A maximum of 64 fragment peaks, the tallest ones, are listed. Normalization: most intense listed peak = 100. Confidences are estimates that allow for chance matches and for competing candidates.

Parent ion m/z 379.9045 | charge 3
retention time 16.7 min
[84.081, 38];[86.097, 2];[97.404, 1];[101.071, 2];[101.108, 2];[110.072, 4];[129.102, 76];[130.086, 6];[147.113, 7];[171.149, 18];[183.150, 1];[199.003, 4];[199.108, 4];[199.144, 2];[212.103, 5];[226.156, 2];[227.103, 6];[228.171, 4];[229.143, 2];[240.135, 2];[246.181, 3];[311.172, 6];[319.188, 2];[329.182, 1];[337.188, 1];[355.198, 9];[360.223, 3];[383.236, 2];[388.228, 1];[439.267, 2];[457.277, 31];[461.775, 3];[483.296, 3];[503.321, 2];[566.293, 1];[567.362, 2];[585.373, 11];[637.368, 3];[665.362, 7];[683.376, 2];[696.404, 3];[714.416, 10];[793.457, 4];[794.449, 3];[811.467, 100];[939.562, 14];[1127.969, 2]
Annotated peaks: 147.113 -> y(1), 246.181 -> y(2), 360.223 -> y(3), 457.277 -> y(4), 229.143 -> y(4)^2, 585.373 -> y(5), 714.416 -> y(6), 811.467 -> y(7), 939.562 -> y(8), 199.144 -> b(2), 129.102 -> y(1)-H2O, 130.086 -> y(1)-NH3, 228.171 -> y(2)-H2O, 439.267 -> y(4)-H2O, 696.404 -> y(6)-H2O, 793.457 -> y(7)-H2O, 794.449 -> y(7)-NH3, 461.775 -> y(8)-NH3^2, 171.149 -> a(2), 199.108 -> internal-PE-CO, 212.103 -> internal-PN, 226.156 -> internal-KP, 227.103 -> internal-PE, 311.172 -> internal-PNV, 337.188 -> internal-KPE-H2O, 355.198 -> internal-KPE, 483.296 -> internal-KPEK, 566.293 -> internal-PEKPN, 665.362 -> internal-PEKPNV, 84.081 -> K-NH3 immonium, 101.108 -> K immonium
Proposed peptide: VVKPEKPNVK
Match probability: 99%
Mods: none | Formula: C52H92N14O14 | Theoretical neutral mass: 1136.6917 Da | Mass error: -0.1 ppm | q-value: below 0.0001 | From protein: NYN domain-containing protein (FUT82_03675, A0A0B7GZI4) | Position in protein: 313-322 | Precursor neutral mass: 1136.692 Da | Stretches of unproven order: none

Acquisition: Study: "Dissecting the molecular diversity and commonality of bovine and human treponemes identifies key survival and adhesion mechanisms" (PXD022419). Conditions of this sample: organism: Treponema phagedenis; material: cell pellet. Peptides were produced with trypsin as the protease. Analysis was carried out on Q Exactive.